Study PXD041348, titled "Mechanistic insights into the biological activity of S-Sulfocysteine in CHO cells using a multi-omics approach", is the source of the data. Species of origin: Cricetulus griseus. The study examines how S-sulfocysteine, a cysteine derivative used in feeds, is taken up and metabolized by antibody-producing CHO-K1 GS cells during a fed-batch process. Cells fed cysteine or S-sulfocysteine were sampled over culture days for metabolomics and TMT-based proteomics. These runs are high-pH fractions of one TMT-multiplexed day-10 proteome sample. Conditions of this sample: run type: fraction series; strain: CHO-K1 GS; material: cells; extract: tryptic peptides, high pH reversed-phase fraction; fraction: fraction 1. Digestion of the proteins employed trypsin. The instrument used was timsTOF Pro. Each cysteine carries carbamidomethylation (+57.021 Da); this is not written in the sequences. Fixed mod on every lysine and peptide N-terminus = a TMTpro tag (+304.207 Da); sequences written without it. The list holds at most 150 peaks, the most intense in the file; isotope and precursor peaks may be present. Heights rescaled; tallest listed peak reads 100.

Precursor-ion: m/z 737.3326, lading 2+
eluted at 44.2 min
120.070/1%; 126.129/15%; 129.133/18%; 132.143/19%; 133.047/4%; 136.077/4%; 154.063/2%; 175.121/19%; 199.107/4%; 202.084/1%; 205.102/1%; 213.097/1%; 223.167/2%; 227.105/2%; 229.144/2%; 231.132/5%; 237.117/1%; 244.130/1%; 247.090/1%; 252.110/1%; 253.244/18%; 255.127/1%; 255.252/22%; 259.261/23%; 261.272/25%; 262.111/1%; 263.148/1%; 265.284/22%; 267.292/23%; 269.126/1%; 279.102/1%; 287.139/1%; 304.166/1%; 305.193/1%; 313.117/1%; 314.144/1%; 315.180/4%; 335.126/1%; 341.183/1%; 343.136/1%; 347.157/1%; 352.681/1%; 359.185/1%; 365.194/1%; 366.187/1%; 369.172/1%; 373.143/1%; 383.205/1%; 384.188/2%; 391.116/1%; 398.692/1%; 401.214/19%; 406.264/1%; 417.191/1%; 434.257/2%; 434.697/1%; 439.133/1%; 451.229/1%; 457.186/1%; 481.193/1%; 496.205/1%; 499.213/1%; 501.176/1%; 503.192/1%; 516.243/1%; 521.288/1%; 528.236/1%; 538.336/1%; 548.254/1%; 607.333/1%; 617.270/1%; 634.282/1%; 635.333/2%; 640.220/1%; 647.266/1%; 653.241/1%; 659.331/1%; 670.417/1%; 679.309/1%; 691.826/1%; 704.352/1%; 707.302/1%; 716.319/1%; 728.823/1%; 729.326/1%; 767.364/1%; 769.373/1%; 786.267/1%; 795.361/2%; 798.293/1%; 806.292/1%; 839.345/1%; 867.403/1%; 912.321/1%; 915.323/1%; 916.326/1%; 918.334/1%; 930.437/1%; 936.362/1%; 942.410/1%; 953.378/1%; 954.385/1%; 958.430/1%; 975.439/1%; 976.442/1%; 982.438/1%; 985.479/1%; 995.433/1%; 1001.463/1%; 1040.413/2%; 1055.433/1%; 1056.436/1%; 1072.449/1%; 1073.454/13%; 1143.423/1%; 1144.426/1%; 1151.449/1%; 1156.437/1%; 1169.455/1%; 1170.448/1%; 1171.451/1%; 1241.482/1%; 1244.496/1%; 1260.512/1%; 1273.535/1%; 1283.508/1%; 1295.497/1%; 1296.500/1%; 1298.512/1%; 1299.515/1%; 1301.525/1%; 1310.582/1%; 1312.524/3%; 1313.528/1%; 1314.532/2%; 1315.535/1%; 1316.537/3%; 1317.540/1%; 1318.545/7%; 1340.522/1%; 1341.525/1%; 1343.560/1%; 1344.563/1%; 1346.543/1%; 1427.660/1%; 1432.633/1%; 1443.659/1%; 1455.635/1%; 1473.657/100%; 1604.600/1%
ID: ESNCYDPER (prob. 99%)
Modified residues: only the fixed ones
Error: -1.4 ppm
Intensity explained: 53%
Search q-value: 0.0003
Observed mass: 1472.651 Da
Explained peaks:
- 1473.657: precursor
- 132.143: reporter
- 401.214: y3
- 175.121: y1
- 129.133: reporter
- 126.129: reporter
- 1073.454: b6
- 136.077: immonium Y
- 1040.413: y8
- 384.188: y3-17
- 434.257: b1
- 795.361: b4
- 635.333: b3
- 287.139: y2-17
- 728.823: precursor-17(2+)
- 958.430: b5
- 767.364: a4
- 521.288: b2
- 499.213: y4-17
- 1055.433: b6-18
- 516.243: y4
- 679.309: y5
- 953.378: y7
- 383.205: y3-18
- 406.264: a1
- 930.437: a5
- 839.345: y6
- 304.166: y2
- 936.362: y7-17
- 1056.436: b6-18+i
- 729.326: precursor-17(2+)+i
- 607.333: a3
- 954.385: y7+i